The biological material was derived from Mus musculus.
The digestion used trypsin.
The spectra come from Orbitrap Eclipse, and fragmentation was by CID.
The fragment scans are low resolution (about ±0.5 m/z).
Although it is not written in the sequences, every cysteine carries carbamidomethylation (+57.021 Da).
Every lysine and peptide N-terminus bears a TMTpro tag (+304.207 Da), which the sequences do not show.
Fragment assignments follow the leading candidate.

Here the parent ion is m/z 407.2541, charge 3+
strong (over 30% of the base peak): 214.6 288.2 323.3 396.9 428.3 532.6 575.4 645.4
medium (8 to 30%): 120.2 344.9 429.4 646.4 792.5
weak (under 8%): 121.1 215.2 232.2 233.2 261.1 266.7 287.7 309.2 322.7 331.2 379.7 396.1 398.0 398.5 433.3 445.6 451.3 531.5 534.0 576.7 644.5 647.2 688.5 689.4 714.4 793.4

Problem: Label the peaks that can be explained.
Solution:
- 232.2: y2+
- 331.2: y3+
- 428.3: y4+
- 214.6: y4++
- 575.4: y5+
- 288.2: y5++
- 688.5: y6+
- 344.9: y6++
- 433.3: b2+
- 532.6: b3+
- 266.7: b3++
- 645.4: b4+
- 323.3: b4++
- 792.5: b5+
- 396.9: b5++
- 445.6: b6++
- 120.2: imm. F
- 429.4: y4+ iso1
- 646.4: b4+ iso1
- 689.4: y6+ iso1
- 793.4: b5+ iso1

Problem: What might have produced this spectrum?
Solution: AGVIFPVGR
Conf.: 0.99

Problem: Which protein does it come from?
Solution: Core histone macro-H2A.2 (Macroh2a2, Q8CCK0), residues 19 to 27; number of other genes with the same peptide: 2.

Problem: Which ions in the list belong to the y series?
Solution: y2, y3, y4, y5 and y6.